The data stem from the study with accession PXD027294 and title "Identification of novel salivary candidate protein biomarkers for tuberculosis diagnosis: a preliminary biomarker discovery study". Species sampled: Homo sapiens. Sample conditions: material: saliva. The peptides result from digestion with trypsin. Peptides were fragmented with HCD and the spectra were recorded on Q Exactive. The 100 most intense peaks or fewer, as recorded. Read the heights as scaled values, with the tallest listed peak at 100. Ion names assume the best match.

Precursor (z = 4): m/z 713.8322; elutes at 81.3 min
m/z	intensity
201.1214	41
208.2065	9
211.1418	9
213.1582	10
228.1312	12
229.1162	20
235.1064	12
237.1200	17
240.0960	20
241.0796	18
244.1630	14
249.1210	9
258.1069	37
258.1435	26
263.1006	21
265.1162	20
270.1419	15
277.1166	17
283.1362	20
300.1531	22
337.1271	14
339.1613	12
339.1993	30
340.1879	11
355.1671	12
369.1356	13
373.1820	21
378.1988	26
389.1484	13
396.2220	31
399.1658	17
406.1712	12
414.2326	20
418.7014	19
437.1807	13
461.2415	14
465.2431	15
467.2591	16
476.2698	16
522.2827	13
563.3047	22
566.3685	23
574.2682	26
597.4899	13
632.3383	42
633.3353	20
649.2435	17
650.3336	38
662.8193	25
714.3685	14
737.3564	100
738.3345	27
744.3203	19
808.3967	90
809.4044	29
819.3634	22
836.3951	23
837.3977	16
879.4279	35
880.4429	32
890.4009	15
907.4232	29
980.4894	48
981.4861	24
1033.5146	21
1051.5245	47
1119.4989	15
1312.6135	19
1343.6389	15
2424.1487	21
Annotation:
ion	m/z
y4	476.2698
y5 +S	563.3047
y6 +S	650.3336
y7 +S	737.3564
y8 +A	808.3967
y9 +A	879.4279
y10 +T	980.4894
y11 +A	1051.5245
b3 +EK[Carbamyl]L	414.2326
b4 +C[Carbamidomethyl]	574.2682
b6 +YV	836.3951
b6²⁺	418.7014
b7 +A	907.4232
y2-H2O	258.1435
y11-H2O	1033.5146
b2-H2O	283.1362
b3-H2O	396.2220
b6-NH3	819.3634
b7-NH3	890.4009
int SL	201.1214
int LD	229.1162
int DF-CO	235.1064
int FE-CO	249.1210
int DF	263.1006
int FE	277.1166
int ALD	300.1531
int LC[Carbamidomethyl]Y	437.1807
y8 isotope	809.4044
b6 isotope	837.3977
y10 isotope	981.4861
Top hit: EK[Carbamyl]LC[Carbamidomethyl]YVALDFENEM[Oxidation]ATAASSSSLEK
ID confidence: 90%
Modifications: carbamylation on K2, carbamidomethylation on C4 and oxidation on M14
Formula: C120H190N30O46S2
Intensity explained: 54%
Bond coverage: 12 of 24
Neutral mass: 2851.300 Da
Stretches of unproven order: E1-L3, Y5-V6, L8-M14, S22-K25